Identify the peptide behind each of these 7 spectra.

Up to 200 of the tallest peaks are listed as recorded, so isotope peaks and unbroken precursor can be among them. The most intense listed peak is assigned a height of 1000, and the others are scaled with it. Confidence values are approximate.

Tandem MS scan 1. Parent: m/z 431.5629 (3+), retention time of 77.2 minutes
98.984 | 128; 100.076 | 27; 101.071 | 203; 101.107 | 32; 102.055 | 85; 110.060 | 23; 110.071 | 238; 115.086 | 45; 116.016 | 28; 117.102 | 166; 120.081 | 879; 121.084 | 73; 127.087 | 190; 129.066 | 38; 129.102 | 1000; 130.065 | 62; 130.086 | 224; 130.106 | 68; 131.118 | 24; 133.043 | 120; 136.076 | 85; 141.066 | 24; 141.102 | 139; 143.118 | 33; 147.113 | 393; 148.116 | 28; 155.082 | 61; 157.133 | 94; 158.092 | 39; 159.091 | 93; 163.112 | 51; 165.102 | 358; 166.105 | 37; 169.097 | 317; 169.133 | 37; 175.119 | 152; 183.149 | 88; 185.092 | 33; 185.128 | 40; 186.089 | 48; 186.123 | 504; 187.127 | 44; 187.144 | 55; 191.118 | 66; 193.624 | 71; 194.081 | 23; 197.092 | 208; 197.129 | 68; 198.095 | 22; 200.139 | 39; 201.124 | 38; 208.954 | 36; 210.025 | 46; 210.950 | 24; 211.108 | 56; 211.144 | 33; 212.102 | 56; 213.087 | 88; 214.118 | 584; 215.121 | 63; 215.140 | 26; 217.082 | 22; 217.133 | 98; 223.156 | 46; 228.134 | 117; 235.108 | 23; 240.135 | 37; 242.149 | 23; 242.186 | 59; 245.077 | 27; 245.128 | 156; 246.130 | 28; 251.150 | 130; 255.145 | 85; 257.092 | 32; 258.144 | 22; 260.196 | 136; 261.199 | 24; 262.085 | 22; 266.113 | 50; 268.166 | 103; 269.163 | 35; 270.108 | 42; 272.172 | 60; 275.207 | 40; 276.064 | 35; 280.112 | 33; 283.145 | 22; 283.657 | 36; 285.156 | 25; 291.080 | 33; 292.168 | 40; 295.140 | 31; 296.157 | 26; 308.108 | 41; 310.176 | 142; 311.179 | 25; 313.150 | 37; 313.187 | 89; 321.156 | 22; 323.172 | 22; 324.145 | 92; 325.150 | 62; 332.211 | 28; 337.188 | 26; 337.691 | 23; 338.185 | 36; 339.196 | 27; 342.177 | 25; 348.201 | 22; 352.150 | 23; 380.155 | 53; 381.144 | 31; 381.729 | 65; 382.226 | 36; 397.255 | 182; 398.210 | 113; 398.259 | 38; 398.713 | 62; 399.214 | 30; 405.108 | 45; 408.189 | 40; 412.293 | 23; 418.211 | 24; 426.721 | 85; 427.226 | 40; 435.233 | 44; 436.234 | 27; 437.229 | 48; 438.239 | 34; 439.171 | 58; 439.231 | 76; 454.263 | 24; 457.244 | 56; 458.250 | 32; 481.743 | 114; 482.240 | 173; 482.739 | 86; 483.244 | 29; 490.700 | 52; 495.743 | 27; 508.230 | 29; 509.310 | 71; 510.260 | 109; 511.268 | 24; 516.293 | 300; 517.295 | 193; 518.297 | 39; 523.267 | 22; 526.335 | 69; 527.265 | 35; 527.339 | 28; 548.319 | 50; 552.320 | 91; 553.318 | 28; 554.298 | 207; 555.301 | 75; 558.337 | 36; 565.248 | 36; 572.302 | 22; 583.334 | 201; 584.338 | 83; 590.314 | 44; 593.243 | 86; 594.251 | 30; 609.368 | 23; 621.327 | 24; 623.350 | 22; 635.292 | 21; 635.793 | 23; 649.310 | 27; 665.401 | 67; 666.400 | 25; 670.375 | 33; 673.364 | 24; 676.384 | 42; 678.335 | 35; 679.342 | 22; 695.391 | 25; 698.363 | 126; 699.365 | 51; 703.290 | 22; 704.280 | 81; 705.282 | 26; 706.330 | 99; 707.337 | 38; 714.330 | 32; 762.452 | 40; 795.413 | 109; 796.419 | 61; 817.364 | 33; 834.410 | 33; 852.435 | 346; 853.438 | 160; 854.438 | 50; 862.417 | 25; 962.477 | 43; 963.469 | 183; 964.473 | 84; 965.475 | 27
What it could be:
1. VNVQGPDWHLK - high, 99%
Marked peaks: imm(Q) at 101.071, imm(K) at 101.107, imm(H) at 110.071, y1-H2O at 129.102, y1-NH3 at 130.086, y1-H2O isotope at 130.106, y1 at 147.113, y1 isotope at 148.116, imm(W) at 159.091, a2 at 186.123, a2 isotope at 187.127, b2-NH3 at 197.092, b2-NH3 isotope at 198.095, b2 at 214.118, b2 isotope at 215.121, y2-H2O at 242.186, y2 at 260.196, y2 isotope at 261.199, GPD internal at 270.108, y4-NH3²⁺ at 283.657, VQG internal at 285.156, y4²⁺ at 292.168, b3-NH3 at 296.157, b3 at 313.187, NVQ internal at 342.177, y3 at 397.255, y6²⁺ at 398.210, y3 isotope at 398.259, y6²⁺ isotope at 398.713, y6²⁺ 2nd isotope at 399.214, y7-NH3²⁺ at 418.211, y7²⁺ at 426.721, y7²⁺ isotope at 427.226, WHL internal at 437.229, DWH internal at 439.171, y8-H2O²⁺ at 481.743, y8-NH3²⁺ at 482.240, y8-NH3²⁺ isotope at 482.739, y8-NH3²⁺ 2nd isotope at 483.244, y4 at 583.334, y4 isotope at 584.338, PDWHL internal at 649.310, y5 at 698.363, y5 isotope at 699.365, y6 at 795.413, y6 isotope at 796.419, y7 at 852.435, y7 isotope at 853.438, y7 2nd isotope at 854.438, y8-H2O at 962.477, y8-NH3 at 963.469, y8-NH3 isotope at 964.473, y8-NH3 2nd isotope at 965.475

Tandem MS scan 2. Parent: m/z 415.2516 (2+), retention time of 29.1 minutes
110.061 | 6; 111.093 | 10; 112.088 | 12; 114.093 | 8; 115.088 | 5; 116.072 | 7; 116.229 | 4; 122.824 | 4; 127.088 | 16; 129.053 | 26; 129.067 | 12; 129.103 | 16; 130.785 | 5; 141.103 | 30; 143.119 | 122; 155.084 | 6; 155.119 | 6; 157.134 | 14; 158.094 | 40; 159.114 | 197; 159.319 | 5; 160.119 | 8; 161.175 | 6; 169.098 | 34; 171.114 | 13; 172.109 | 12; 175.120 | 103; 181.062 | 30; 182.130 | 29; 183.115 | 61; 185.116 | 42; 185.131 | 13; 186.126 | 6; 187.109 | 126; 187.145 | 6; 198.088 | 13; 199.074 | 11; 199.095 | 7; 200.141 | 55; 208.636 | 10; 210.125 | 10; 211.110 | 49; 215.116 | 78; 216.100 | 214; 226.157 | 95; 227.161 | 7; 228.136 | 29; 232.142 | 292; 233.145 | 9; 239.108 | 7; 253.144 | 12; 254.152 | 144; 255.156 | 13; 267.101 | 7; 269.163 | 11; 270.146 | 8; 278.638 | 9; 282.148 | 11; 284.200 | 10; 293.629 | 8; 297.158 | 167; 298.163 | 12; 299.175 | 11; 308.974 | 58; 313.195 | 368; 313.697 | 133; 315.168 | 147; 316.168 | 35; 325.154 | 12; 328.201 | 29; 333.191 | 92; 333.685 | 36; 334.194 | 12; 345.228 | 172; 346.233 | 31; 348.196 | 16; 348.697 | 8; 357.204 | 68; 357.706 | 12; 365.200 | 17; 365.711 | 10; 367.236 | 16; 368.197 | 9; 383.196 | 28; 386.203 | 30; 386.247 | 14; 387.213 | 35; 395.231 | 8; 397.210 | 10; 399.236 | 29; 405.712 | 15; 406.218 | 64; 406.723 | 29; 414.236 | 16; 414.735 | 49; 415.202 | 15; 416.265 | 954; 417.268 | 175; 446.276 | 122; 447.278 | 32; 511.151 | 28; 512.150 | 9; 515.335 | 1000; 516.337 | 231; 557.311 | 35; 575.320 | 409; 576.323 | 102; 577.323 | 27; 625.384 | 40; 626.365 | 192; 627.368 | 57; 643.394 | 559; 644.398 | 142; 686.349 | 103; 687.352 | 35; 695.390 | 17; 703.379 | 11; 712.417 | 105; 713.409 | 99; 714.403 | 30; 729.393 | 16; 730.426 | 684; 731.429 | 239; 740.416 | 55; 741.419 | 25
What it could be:
1. VSQVAIGR - high, 99%
Marked peaks: imm(R-NH3) at 112.088, VA-CO internal at 143.119, AI-CO internal at 157.134, y1-NH3 at 158.094, a2 at 159.114, a2 isotope at 160.119, b2-H2O at 169.098, VA internal at 171.114, y1 at 175.120, AI internal at 185.131, b2 at 187.109, SQ-H2O internal at 198.088, QV-CO internal at 200.141, y4²⁺ at 208.636, y2-NH3 at 215.116, SQ internal at 216.100, QV internal at 228.136, y2 at 232.142, y2 isotope at 233.145, VAI internal at 284.200, b3-H2O at 297.158, b3-H2O isotope at 298.163, QVA internal at 299.175, b3 at 315.168, y3-NH3 at 328.201, y3 at 345.228, y3 isotope at 346.233, y7-NH3²⁺ at 357.204, y7-NH3²⁺ isotope at 357.706, SQVA internal at 386.203, b4-NH3 at 397.210, y4-NH3 at 399.236, y5 at 515.335, y5 isotope at 516.337, y6-NH3 at 626.365, y6-NH3 isotope at 627.368, y6 at 643.394, y6 isotope at 644.398, y7-H2O at 712.417, y7 at 730.426, y7 isotope at 731.429

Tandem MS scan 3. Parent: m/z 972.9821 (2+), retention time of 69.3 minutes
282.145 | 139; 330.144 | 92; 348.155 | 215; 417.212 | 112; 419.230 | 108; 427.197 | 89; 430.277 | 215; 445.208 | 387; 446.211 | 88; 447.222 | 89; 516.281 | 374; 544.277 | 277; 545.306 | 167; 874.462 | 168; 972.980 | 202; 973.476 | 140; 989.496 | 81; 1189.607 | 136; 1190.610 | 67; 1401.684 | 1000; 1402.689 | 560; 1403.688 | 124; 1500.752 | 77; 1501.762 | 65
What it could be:
1. PPSYVPDTVDLTDDALAR - fairly high, 90%
Marked peaks: b3 at 282.145, PSY-H2O internal at 330.144, PSY internal at 348.155, a4 at 417.212, b4-H2O at 427.197, y4 at 430.277, b4 at 445.208, b4 isotope at 446.211, PSYV internal at 447.222, a5 at 516.281, b5 at 544.277, y5 at 545.306, y8 at 874.462, parent²⁺ at 972.980, parent²⁺ isotope at 973.476, y9 at 989.496, y11 at 1189.607, y11 isotope at 1190.610, y13 at 1401.684, y13 isotope at 1402.689, y13 2nd isotope at 1403.688, y14 at 1500.752, y14 isotope at 1501.762

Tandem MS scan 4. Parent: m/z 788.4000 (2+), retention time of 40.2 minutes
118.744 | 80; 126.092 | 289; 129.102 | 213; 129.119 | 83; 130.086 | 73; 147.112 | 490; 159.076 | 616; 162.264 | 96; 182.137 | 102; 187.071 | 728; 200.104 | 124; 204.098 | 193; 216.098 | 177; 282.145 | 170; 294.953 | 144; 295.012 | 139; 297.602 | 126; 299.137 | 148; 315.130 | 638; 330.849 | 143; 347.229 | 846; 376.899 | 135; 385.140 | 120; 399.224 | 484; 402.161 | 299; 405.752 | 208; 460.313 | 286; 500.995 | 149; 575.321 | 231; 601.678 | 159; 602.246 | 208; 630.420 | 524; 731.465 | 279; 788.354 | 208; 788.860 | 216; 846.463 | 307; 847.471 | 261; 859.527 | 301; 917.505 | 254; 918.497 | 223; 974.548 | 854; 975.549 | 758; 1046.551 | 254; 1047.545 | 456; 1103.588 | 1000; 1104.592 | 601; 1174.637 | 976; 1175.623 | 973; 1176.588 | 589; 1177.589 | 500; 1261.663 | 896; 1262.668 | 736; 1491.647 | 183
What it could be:
1. DAQSAEDQTGLLTVK - fairly high, 90%
Marked peaks: y1-H2O at 129.102, y1-NH3 at 130.086, y1 at 147.112, a2 at 159.076, b2 at 187.071, AQ internal at 200.104, QS internal at 216.098, b3 at 315.130, y3 at 347.229, b4-NH3 at 385.140, b4 at 402.161, y4 at 460.313, b6 at 602.246, y6 at 630.420, y7 at 731.465, y8 at 859.527, y9 at 974.548, y9 isotope at 975.549, y10 at 1103.588, y10 isotope at 1104.592, y11 at 1174.637, y12 at 1261.663, y12 isotope at 1262.668

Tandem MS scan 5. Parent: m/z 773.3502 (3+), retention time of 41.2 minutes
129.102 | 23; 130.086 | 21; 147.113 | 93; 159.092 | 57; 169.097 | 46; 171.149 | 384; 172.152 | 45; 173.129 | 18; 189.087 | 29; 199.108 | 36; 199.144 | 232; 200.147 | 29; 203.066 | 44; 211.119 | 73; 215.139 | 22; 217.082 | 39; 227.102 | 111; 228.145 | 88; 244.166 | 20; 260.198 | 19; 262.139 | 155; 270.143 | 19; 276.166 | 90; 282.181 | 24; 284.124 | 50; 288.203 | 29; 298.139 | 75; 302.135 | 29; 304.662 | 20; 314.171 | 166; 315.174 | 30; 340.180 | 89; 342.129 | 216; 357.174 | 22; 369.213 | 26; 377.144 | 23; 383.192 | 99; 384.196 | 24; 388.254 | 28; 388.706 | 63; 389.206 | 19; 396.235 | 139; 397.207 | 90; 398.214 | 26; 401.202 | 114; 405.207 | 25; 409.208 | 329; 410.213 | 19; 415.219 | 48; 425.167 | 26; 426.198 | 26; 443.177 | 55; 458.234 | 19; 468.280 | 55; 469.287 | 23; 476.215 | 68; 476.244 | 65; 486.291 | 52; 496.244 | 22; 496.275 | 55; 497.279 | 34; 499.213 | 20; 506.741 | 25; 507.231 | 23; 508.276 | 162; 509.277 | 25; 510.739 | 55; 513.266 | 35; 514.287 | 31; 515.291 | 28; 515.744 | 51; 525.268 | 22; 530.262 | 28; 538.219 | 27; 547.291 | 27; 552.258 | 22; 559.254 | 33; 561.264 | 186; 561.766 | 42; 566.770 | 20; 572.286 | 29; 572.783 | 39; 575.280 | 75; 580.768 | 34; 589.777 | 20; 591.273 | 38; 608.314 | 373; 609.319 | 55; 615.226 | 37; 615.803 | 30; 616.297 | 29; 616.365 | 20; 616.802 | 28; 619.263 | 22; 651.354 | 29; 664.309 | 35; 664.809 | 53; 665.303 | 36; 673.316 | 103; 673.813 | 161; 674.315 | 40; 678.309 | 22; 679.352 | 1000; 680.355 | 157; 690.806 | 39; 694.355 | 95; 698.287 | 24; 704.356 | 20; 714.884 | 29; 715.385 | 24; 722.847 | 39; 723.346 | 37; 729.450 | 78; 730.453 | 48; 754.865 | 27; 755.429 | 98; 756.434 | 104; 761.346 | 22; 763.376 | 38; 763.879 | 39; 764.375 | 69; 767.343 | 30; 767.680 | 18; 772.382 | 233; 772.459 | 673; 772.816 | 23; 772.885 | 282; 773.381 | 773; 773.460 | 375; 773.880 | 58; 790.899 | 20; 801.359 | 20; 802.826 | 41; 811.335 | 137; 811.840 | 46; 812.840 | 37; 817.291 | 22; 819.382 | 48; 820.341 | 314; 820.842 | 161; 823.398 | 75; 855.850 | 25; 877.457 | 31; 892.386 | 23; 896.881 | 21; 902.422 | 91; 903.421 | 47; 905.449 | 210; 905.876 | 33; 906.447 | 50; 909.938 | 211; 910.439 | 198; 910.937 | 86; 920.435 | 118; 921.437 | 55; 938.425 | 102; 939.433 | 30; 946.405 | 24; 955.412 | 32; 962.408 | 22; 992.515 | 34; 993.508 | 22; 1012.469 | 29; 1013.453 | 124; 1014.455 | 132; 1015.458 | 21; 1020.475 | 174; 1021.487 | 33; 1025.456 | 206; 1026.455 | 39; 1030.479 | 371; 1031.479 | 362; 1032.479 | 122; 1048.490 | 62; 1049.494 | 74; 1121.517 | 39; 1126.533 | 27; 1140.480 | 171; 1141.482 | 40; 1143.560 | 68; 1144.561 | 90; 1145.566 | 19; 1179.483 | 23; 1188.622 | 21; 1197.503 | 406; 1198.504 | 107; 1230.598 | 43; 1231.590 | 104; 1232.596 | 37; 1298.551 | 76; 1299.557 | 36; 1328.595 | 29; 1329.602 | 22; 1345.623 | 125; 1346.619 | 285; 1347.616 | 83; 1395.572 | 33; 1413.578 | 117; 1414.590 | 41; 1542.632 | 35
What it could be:
1. ARPAPDAPEDTGDSDEWVFDK - high, 99%
Marked peaks: y1-H2O at 129.102, y1-NH3 at 130.086, y1 at 147.113, imm(W) at 159.092, PA internal at 169.097, DT-CO internal at 189.087, PE-CO internal at 199.108, DS internal at 203.066, b2-NH3 at 211.119, DT internal at 217.082, PE internal at 227.102, b2 at 228.145, y2 at 262.139, APD internal at 284.124, APE internal at 298.139, b6²⁺ at 304.662, b7²⁺ at 340.180, PED internal at 342.129, b8²⁺ at 388.706, b8²⁺ isotope at 389.206, b4 at 396.235, y3 at 409.208, y3 isotope at 410.213, PEDT internal at 443.177, y4 at 508.276, y4 isotope at 509.277, b10²⁺ at 510.739, b11-H2O²⁺ at 552.258, b11²⁺ at 561.264, b11²⁺ isotope at 561.766, b12-H2O²⁺ at 580.768, b12²⁺ at 589.777, b6 at 608.314, b6 isotope at 609.319, PEDTGD internal at 615.226, a7 at 651.354, b7 at 679.352, b7 isotope at 680.355, b14²⁺ at 690.806, y5 at 694.355, y12-H2O²⁺ at 698.287, parent-H2O³⁺ at 767.343, parent-H2O³⁺ isotope at 767.680, y14-H2O²⁺ at 811.335, y14-H2O²⁺ isotope at 811.840, y14²⁺ at 820.341, y14²⁺ isotope at 820.842, y6 at 823.398, a9 at 877.457, b17-H2O²⁺ at 896.881, b9 at 905.449, b17²⁺ at 905.876, b9 isotope at 906.447, y7 at 938.425, y7 isotope at 939.433, b18-H2O²⁺ at 946.405, b18²⁺ at 955.412, b10 at 1020.475, b10 isotope at 1021.487, y8 at 1025.456, y8 isotope at 1026.455, b11 at 1121.517, y9 at 1140.480, y9 isotope at 1141.482, y10 at 1197.503, y10 isotope at 1198.504, y11 at 1298.551, y11 isotope at 1299.557, y12-H2O at 1395.572, y12 at 1413.578, y12 isotope at 1414.590, y13 at 1542.632

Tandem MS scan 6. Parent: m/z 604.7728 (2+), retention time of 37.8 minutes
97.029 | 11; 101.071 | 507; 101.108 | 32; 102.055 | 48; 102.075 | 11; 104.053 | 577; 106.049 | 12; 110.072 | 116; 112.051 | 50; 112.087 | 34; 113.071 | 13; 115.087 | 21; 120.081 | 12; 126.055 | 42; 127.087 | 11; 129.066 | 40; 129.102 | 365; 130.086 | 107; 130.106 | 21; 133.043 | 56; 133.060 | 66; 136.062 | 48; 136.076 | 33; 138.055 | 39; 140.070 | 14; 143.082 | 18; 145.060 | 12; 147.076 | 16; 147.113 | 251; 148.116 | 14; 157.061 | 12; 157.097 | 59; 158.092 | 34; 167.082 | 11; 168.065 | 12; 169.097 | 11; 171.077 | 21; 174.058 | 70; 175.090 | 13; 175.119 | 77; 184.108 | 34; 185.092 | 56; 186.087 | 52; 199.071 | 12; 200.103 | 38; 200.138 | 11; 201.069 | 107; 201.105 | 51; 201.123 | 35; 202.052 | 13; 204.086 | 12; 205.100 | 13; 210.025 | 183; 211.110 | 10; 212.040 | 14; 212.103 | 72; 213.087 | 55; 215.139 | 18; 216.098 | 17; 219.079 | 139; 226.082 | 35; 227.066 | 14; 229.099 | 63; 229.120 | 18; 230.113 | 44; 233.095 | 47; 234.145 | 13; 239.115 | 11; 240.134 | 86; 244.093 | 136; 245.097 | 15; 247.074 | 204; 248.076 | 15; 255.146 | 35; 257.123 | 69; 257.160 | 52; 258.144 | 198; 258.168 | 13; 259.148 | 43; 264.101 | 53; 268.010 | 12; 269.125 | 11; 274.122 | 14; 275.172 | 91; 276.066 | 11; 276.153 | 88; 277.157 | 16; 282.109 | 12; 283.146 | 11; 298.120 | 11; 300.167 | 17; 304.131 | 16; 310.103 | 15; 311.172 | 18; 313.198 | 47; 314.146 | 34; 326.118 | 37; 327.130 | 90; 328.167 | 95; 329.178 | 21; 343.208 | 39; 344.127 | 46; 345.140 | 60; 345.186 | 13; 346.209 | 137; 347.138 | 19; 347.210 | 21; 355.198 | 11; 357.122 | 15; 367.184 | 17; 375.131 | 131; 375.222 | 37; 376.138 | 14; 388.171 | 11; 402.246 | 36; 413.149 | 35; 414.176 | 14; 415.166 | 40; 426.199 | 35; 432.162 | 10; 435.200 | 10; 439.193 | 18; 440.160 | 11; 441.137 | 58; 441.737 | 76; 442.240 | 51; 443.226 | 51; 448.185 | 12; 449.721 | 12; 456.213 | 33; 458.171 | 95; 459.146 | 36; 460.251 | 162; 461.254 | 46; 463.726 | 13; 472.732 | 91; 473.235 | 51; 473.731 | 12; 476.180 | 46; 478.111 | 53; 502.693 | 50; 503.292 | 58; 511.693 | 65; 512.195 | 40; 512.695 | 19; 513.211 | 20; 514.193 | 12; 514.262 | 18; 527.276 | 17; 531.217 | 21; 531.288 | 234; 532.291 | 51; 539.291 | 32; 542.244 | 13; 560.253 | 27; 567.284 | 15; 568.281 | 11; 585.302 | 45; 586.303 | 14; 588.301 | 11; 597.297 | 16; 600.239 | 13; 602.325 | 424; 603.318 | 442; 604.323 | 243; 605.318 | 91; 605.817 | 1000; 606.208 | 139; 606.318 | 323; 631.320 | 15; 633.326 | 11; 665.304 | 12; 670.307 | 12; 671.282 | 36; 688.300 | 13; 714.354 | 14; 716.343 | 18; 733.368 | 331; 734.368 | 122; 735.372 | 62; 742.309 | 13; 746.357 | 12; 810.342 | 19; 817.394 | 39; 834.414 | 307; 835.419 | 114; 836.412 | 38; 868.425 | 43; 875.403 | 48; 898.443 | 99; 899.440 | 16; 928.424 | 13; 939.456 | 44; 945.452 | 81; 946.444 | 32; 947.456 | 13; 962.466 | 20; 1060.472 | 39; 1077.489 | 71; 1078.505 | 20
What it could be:
1. MDQTMAANAQK - high, 99%
Marked peaks: imm(Q) at 101.071, imm(K) at 101.108, imm(Q) isotope at 102.075, imm(M) at 104.053, AA-CO internal at 115.087, y1-H2O at 129.102, y1-NH3 at 130.086, y1-H2O isotope at 130.106, AA internal at 143.082, y1 at 147.113, y1 isotope at 148.116, AN-CO internal at 158.092, AN internal at 186.087, AQ internal at 200.103, TM-CO internal at 205.100, QT-H2O internal at 212.103, DQ-CO internal at 216.098, a2 at 219.079, QT internal at 230.113, TM internal at 233.095, DQ internal at 244.093, DQ internal isotope at 245.097, b2 at 247.074, b2 isotope at 248.076, AAN internal at 257.123, y2-H2O at 257.160, y2-NH3 at 258.144, y2-NH3 isotope at 259.148, MAA internal at 274.122, y2 at 275.172, TMA internal at 304.131, NAQ internal at 314.146, DQT-H2O internal at 327.130, y3-NH3 at 329.178, DQT internal at 345.140, y3 at 346.209, a3 at 347.138, y3 isotope at 347.210, b3-H2O at 357.122, y7²⁺ at 367.184, b3 at 375.131, b3 isotope at 376.138, y4-H2O at 442.240, y4-NH3 at 443.226, a4 at 448.185, b4-H2O at 458.171, y4 at 460.251, y4 isotope at 461.254, y9-H2O²⁺ at 472.732, y9-H2O²⁺ isotope at 473.235, b4 at 476.180, y5-NH3 at 514.262, y5 at 531.288, y5 isotope at 532.291, y6-NH3 at 585.302, y6-NH3 isotope at 586.303, y6 at 602.325, y7-NH3 at 716.343, y7 at 733.368, y7 isotope at 734.368, y7 2nd isotope at 735.372, y8-NH3 at 817.394, y8 at 834.414, y8 isotope at 835.419, y9-NH3 at 945.452, y9 at 962.466, y10-NH3 at 1060.472, y10 at 1077.489

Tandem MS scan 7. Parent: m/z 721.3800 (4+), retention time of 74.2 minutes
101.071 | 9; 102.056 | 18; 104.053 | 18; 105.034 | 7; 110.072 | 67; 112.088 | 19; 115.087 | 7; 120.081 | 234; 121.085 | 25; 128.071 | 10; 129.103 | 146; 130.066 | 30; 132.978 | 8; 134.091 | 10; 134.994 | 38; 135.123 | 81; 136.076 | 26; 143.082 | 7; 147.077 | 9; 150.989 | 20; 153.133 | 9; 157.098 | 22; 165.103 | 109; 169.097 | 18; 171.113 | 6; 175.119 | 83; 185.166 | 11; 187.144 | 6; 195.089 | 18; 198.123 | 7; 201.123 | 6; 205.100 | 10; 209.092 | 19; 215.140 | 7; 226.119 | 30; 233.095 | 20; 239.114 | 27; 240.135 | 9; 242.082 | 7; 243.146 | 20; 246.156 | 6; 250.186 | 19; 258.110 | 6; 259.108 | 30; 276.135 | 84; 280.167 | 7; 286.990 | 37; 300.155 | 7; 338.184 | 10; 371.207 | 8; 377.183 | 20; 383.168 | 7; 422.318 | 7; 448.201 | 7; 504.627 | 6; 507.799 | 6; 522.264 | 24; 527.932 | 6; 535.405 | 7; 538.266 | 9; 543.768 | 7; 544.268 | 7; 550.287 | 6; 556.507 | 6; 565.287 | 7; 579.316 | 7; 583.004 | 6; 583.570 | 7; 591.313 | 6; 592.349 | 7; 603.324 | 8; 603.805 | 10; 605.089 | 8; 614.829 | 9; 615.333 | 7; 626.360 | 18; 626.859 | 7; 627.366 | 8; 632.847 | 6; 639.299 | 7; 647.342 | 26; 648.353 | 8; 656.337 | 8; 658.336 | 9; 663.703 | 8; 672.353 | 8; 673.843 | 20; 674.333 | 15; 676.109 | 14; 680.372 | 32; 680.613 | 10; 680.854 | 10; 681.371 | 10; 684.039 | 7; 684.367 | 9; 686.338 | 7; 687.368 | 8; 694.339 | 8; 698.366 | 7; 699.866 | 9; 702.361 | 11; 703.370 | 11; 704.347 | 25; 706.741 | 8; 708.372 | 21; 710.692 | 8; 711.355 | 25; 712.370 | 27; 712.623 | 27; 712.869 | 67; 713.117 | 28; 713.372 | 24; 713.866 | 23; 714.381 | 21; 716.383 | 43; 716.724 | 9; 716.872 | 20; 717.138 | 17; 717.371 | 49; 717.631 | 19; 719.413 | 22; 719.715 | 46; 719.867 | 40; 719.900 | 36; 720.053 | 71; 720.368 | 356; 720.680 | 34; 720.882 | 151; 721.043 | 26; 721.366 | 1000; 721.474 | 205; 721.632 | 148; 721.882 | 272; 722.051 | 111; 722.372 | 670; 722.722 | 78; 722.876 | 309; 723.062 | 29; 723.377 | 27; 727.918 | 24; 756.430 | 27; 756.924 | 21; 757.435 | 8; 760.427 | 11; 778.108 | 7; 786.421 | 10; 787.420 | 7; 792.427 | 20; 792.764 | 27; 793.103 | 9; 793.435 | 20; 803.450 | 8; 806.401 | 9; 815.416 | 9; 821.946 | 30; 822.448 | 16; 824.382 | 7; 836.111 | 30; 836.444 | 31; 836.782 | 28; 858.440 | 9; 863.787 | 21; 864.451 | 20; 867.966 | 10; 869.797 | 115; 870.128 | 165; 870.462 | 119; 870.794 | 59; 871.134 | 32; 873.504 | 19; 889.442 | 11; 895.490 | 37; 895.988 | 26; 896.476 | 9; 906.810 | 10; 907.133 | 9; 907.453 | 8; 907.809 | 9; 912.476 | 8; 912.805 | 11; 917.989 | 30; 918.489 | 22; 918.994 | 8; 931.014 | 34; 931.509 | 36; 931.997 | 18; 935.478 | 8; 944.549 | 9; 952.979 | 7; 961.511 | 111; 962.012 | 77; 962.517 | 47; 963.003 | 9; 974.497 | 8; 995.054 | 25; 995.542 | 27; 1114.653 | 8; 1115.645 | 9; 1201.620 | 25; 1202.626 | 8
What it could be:
1. FQTMEEKKAFMGPLKKDRIAKEEGA - high, 99%
Marked peaks: imm(Q) at 101.071, imm(E) at 102.056, imm(M) at 104.053, imm(R-NH3) at 112.088, imm(F) at 120.081, imm(F) isotope at 121.085, y2 at 147.077, y3-H2O at 258.110, b2-NH3 at 259.108, b2 at 276.135, b3 at 377.183, y14³⁺ at 504.627, b9-H2O²⁺ at 538.266, y10-NH3²⁺ at 550.287, y18³⁺ at 663.703, b11²⁺ at 686.338, parent-H2O⁴⁺ at 716.872, y7 at 717.371, y13-NH3²⁺ at 719.413, y13²⁺ at 727.918, y14²⁺ at 756.430, y14²⁺ isotope at 756.924, y21³⁺ at 792.427, y21³⁺ isotope at 792.764, y21³⁺ 2nd isotope at 793.103, y21³⁺ 3rd isotope at 793.435, y15²⁺ at 821.946, y15²⁺ isotope at 822.448, y22³⁺ at 836.111, y22³⁺ isotope at 836.444, y22³⁺ 2nd isotope at 836.782, b22³⁺ at 869.797, b22³⁺ isotope at 870.128, b22³⁺ 2nd isotope at 870.462, b22³⁺ 3rd isotope at 870.794, y16²⁺ at 895.490, y16²⁺ isotope at 895.988, y24³⁺ at 912.476, y24³⁺ isotope at 912.805, y17²⁺ at 931.014, y17²⁺ isotope at 931.509, y18²⁺ at 995.054

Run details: Sample from Homo sapiens. Frag. method: HCD.